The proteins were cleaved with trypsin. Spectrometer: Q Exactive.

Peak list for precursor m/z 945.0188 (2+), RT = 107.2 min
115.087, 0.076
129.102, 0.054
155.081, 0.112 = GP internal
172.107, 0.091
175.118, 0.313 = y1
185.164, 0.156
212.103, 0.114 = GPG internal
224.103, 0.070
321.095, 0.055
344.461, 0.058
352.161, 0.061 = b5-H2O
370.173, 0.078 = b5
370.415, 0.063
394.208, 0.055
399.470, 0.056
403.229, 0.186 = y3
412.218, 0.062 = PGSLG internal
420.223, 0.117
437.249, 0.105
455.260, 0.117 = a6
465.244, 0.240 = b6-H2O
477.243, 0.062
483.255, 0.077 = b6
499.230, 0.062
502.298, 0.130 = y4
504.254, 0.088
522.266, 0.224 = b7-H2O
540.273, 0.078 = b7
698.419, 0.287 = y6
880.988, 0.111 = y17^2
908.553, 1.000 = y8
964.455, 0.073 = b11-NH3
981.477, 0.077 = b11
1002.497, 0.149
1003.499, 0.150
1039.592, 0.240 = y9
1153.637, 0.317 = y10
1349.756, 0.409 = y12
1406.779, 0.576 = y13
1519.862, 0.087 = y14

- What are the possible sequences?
  AGPGSLGPVNMPIPVVIDR [secure, 99%]

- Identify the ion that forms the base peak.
  Ion: y8. m/z: 908.553. Corresponds to the last 8 residues (PIPVVIDR), charge 1+.

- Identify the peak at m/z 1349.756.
  The peak at m/z 1349.756 is the ion y12, which here means the last 12 residues (PVNMPIPVVIDR), charge 1+.

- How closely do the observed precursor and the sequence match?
  Calc. m/z 945.0193, error -0.5 ppm.

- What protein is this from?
  Proline--tRNA ligase (proS, Q8X8W2, Escherichia coli), residues 333 to 351.